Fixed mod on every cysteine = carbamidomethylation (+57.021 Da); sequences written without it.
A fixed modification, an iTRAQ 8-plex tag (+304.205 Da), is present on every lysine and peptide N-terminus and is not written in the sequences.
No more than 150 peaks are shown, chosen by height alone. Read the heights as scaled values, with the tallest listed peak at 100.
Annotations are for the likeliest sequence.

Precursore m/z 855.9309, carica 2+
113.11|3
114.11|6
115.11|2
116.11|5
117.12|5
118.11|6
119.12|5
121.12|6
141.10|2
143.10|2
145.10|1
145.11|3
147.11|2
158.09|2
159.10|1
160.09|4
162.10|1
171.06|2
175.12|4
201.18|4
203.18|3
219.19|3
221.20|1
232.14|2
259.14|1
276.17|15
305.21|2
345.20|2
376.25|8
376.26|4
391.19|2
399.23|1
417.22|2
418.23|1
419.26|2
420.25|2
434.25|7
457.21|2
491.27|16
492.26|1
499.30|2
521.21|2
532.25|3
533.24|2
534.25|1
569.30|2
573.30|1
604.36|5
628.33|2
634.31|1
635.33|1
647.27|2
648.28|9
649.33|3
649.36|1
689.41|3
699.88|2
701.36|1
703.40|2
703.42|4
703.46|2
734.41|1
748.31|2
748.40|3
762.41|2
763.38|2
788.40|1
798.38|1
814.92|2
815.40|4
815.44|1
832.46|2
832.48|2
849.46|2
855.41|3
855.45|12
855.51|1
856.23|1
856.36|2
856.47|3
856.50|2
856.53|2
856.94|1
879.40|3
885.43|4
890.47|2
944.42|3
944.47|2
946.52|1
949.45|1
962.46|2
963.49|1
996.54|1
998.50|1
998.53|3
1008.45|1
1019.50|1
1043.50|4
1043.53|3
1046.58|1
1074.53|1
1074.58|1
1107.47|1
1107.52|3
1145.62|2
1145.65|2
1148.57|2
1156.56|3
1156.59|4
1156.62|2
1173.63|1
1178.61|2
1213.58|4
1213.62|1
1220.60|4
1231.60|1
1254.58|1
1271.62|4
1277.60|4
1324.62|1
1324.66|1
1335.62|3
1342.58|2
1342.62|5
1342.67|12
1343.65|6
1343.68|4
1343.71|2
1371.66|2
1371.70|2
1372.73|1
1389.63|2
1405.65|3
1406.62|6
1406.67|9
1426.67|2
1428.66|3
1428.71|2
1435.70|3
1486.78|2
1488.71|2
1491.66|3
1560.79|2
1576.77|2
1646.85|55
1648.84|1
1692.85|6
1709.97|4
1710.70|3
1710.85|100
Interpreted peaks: 113.11 is reporter, 114.11 is reporter, 115.11 is reporter, 116.11 is reporter, 117.12 is reporter, 118.11 is reporter, 119.12 is reporter, 121.12 is reporter, 175.12 is y1, 259.14 is y2-NH3, 276.17 is y2, 305.21 is tag ion, 376.25 is b1, 391.19 is y3, 491.27 is b2, 521.21 is y4-NH3, 573.30 is y5-CH4SO, 604.36 is b3, 701.36 is y6-CH4SO, 703.42 is b4, 815.40 is y7-CH4SO, 832.48 is b5, 879.40 is y7, 946.52 is b6, 1008.45 is y8, 1046.58 is a7, 1074.58 is b7, 1107.52 is y9, 1145.65 is a8, 1156.59 is y10-CH4SO, 1156.62 is b8-NH3, 1173.63 is b8, 1220.60 is y10, 1271.62 is y11-CH4SO, 1335.62 is y11, 1371.70 is b10-CH4SO, 1435.70 is b10
Top candidate: ADIVENQVM[Oxidation]DTR 99%
PTMs: oxidation on M9
Bonds covered: 11 of 11
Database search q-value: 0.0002
Organism: Mus musculus
Residues whose order the peaks leave open: none

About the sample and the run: This one is from Mus musculus. Recorded for this sample: material: cultured fibroblast cells; time: 24 h treatment; medium: DMEM with 10% fetal bovine serum; mixed in run: normal NIH-3T3 and Ras-transformed NIH-3T3 cells treated with vehicle (DMSO), geldanamycin, PU-H71 or pochoxime A. Protease: trypsin. The experiment used TripleTOF 5600 as its mass spectrometer.